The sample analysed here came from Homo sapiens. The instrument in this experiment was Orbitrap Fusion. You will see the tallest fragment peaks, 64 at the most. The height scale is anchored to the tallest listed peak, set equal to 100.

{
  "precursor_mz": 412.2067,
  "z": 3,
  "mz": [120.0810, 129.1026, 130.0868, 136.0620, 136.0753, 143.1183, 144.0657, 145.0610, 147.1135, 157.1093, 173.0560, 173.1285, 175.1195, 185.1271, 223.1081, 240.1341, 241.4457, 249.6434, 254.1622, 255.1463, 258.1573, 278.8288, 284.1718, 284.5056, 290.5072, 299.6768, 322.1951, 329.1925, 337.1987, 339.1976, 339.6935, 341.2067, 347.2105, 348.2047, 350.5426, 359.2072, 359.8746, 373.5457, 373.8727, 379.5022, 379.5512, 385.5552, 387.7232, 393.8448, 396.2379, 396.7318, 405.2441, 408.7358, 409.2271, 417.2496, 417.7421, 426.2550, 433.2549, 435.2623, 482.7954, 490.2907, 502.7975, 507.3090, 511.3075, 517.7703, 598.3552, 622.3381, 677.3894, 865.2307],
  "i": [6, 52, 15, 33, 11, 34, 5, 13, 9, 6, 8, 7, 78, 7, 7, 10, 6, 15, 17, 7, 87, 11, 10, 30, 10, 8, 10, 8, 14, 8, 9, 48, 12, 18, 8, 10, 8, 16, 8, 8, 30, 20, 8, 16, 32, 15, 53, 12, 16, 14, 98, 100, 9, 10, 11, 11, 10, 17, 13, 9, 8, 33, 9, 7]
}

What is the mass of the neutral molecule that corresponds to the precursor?
Neutral mass = 3 × (m/z − 1.00728) = 1233.598 Da.

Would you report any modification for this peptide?
Yes, the peptide bears phosphorylation on T6.

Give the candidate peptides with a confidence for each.
DGLPRT(+79.97)PSRR (confidence 0.95)

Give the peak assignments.
y7-H3PO4 2+ at 426.26 | y4 2+ at 258.16 | y1 at 175.12 | b6-H3PO4 at 622.34 | parent-H3PO4 3+ at 379.55 | y4-NH3 2+ at 249.64 | a2 at 145.06 | y9-H3PO4 2+ at 511.31 | y8-H3PO4 2+ at 482.80 | y5-H3PO4 2+ at 299.68 | b2 at 173.06 | y5-H3PO4 at 598.36 | y1-H2O at 157.11

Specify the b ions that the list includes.
b2.

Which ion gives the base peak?
You are looking at y7-H3PO4 2+ at m/z 426.2550, which corresponds to the last 7 residues (PRTPSRR), charge 2+ after loss of phosphoric acid.

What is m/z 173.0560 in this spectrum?
Peak at m/z 173.0560, assigned b2: the first 2 residues (DG), charge 1+.

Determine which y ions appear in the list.
y1 and y4.